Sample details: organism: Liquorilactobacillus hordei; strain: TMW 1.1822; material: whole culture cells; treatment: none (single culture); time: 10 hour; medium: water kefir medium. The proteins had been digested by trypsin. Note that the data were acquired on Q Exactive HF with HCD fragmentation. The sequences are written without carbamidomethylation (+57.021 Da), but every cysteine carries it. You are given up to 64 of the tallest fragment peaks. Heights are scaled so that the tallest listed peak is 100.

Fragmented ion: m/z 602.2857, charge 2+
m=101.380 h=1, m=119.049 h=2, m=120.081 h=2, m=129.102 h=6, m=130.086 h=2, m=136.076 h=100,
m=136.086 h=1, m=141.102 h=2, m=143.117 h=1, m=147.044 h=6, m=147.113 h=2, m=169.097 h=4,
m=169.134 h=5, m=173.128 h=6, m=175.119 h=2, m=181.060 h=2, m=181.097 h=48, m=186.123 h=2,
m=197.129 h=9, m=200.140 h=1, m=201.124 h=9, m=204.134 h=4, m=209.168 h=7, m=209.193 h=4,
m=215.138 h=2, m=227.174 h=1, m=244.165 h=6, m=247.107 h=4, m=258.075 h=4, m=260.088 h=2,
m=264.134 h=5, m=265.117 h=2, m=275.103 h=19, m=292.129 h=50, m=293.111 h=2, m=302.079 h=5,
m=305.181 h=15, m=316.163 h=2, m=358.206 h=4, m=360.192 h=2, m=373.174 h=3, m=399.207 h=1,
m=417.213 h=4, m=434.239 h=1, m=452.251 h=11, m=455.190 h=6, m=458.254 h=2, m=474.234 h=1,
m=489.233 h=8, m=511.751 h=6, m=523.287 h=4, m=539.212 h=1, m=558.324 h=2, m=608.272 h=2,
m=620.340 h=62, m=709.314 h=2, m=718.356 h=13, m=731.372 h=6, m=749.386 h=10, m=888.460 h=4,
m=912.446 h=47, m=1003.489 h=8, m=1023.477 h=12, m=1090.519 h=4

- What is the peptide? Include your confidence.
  {"YQYEPAFTGK": "99%"}

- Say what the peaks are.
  {"imm F": 120.08, "y1-H2O": 129.10, "y1-NH3": 130.09, "imm Y": 136.08, "internal PA-CO": 141.10, "y1": 147.11, "internal PA": 169.10, "y2-H2O": 186.12, "y2": 204.13, "a2": 264.13, "internal YE-CO": 265.12, "b2-NH3": 275.10, "b2": 292.13, "internal YE": 293.11, "y3": 305.18, "internal PAF": 316.16, "internal PAFT": 417.21, "y4-H2O": 434.24, "y4": 452.25, "b3": 455.19, "internal PAFTG": 474.23, "y9-H2O 2+": 511.75, "y5": 523.29, "y6": 620.34, "y7-H2O": 731.37, "y7": 749.39, "y8": 912.45, "y9-NH3": 1023.48}

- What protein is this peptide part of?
  Alpha/beta hydrolase (BSQ49_05530, A0A3Q8CXH4, Liquorilactobacillus hordei), residues 36 to 45.